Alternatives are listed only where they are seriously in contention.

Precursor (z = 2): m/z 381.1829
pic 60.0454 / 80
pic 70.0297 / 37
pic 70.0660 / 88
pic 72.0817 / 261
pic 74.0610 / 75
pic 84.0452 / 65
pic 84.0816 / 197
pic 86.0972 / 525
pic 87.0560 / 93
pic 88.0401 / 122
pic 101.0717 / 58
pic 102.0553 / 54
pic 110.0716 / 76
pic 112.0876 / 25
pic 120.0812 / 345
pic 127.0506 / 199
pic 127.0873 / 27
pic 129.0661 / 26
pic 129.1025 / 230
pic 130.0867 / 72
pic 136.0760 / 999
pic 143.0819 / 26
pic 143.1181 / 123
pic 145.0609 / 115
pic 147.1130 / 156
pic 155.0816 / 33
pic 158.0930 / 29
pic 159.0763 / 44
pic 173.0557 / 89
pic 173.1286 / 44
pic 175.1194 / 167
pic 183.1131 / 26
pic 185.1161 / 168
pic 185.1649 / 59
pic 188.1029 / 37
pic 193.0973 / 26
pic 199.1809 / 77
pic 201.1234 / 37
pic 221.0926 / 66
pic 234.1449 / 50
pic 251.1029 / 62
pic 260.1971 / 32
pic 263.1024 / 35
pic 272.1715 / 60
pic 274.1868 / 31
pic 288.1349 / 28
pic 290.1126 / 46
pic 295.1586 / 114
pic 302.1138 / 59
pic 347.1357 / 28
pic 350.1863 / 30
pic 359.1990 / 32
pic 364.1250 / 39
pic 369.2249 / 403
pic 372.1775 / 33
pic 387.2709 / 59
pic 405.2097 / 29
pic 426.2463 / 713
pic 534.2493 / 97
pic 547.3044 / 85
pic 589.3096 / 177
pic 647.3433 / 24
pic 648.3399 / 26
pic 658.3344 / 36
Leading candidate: GDYGPPR
Confidence: near certain, 99%
Mods: none
Elemental formula: C33H48N10O11
Calculated monoisotopic mass: 760.3504 Da
Matched intensity: 45%
Bond coverage: 5 of 6
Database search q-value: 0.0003
Organism: Saccharomyces cerevisiae
Neutral mass: 760.351 Da
Order not fixed by the main ion series: G1-D2
Fragment annotation:
- imm P, 70.0660
- imm D, 88.0401
- imm R-NH3, 112.0876
- GP-CO internal, 127.0873
- imm Y, 136.0760
- a2, 145.0609
- GP internal, 155.0816
- y1-NH3, 158.0930
- b2, 173.0557
- y1, 175.1194
- YG-CO internal, 193.0973
- YG internal, 221.0926
- y2, 272.1715
- y5(2+), 295.1586
- y3, 369.2249
- parent-H2O(2+), 372.1775
- y4, 426.2463
- y5, 589.3096

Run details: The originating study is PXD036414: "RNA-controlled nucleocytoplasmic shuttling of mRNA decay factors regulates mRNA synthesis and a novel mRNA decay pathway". Source species: Saccharomyces cerevisiae. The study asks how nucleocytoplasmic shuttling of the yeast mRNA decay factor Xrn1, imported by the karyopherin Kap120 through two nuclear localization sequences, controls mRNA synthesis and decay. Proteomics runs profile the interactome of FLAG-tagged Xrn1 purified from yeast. Sample details: treatment: anti-FLAG pull-down (bait Xrn1-FLAG); extract: SDS-PAGE in-gel tryptic digest. Proteins were subjected to digestion with trypsin. For these measurements the instrument was Q Exactive and fragmentation was done by HCD.